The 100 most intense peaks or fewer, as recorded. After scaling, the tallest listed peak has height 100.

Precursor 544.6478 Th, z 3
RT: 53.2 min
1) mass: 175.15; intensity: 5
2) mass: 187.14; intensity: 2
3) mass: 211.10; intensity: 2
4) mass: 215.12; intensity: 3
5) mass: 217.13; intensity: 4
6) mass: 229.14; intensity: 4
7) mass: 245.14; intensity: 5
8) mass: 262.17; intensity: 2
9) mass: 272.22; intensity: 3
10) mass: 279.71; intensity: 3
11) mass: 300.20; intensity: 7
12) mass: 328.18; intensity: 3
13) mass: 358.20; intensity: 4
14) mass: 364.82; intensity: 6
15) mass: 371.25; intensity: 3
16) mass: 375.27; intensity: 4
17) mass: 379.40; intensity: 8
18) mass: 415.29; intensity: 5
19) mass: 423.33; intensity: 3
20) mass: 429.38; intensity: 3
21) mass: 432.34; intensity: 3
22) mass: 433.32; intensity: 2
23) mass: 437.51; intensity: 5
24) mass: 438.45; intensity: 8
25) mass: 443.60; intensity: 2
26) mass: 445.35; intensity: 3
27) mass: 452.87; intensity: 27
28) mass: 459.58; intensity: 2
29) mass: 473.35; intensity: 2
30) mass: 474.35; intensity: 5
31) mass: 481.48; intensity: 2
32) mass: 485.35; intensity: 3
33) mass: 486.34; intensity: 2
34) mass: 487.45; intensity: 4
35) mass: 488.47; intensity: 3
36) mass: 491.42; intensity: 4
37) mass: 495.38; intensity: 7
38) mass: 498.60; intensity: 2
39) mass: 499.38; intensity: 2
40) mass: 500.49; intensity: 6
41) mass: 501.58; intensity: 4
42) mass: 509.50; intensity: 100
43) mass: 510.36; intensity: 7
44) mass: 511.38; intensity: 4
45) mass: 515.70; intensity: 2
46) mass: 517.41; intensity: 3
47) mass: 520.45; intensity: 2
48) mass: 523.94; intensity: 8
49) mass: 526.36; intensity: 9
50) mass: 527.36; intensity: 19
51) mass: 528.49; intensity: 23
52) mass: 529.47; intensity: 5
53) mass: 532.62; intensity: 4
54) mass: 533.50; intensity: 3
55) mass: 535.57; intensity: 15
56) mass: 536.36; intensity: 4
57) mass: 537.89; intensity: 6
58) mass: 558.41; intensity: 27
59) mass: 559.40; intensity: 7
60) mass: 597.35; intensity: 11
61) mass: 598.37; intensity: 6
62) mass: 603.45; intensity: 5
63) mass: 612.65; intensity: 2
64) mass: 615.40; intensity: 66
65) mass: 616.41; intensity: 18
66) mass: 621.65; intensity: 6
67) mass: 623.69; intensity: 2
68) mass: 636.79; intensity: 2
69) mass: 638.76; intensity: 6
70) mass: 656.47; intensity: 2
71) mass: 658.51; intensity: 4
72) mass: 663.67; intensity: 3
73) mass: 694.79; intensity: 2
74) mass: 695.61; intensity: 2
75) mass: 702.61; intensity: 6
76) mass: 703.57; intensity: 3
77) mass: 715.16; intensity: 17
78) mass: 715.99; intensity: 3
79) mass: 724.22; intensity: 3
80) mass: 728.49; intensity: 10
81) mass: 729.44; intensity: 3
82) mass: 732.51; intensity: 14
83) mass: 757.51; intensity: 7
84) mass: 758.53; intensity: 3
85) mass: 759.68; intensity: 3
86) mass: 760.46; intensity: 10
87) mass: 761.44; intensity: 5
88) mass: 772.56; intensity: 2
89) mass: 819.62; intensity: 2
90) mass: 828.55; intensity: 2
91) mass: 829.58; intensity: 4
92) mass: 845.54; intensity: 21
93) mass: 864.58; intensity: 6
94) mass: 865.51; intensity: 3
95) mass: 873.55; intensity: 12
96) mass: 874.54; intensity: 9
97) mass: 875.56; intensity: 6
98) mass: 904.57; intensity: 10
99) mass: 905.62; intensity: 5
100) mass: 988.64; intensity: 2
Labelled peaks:
- 438.45: y9^2
- 452.87: b8^2
- 509.50: b9^2
- 558.41: y6
- 559.40: y6 iso1
- 597.35: y7-18
- 615.40: y7
- 616.41: y7 iso1
- 658.51: b6
- 715.16: b14^2
- 728.49: y8
- 729.44: y8 iso1
- 757.51: b7
- 758.53: b7 iso1
- 904.57: b8
- 905.62: b8 iso1
Leading candidate: RPIGSFVFLGPTGVGK
P(correct): 0.99
Modifications: none
Elemental formula: C77H122N20O19
Mass error: +1.3 ppm
Share of listed intensity explained: 44%
Measured neutral mass: 1630.922 Da
Order taken from the database: R1-F6, P11-V14, G15-K16

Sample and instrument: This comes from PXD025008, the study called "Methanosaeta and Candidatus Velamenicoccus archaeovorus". Recorded for this sample: run type: fraction series; organism: Methanosaeta and Candidatus Velamenicoccus archaeovorus (enrichment culture); material: cells; medium: methanogenic medium with limonene as carbon source; extract: 10 000 S pellet (10kS cells); fraction: gel slice 02. The protein sample was treated with trypsin for digestion. Recorded with CID fragmentation (instrument: LTQ Orbitrap Velos). MS2 resolution: low (0.5 m/z tolerance).